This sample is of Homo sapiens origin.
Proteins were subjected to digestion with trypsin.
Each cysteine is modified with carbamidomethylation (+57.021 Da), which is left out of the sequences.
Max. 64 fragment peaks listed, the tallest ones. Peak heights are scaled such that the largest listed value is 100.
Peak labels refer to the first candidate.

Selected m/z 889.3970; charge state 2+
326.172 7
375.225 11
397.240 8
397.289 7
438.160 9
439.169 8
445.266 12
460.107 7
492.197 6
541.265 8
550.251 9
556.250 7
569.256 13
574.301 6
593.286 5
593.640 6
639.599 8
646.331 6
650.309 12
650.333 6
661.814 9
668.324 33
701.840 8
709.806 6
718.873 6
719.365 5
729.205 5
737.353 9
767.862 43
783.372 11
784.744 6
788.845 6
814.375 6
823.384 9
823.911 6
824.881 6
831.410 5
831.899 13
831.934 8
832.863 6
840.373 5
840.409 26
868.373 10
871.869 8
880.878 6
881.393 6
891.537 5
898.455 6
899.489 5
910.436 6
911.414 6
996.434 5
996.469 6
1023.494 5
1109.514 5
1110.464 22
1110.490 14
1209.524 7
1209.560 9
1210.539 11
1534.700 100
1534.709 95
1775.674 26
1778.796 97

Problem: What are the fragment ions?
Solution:
- internal PDI, 326.172
- b4-H2O, 438.160
- a5, 541.265
- b5, 569.256
- b6-H2O, 650.309
- y11²⁺, 661.814
- b6, 668.324
- y13-H3PO4²⁺, 718.873
- y13²⁺, 767.862
- y14²⁺, 824.881
- precursor-H3PO4²⁺, 840.409
- y7, 868.373
- precursor-NH3²⁺, 880.878
- y8-H3PO4, 898.455
- b8, 910.436
- y8, 996.434
- y9, 1110.464
- y10, 1209.524
- y13, 1534.700

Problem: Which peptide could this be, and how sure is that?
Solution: ENPDIVNQS[+79.9663]QQAQAR, 99%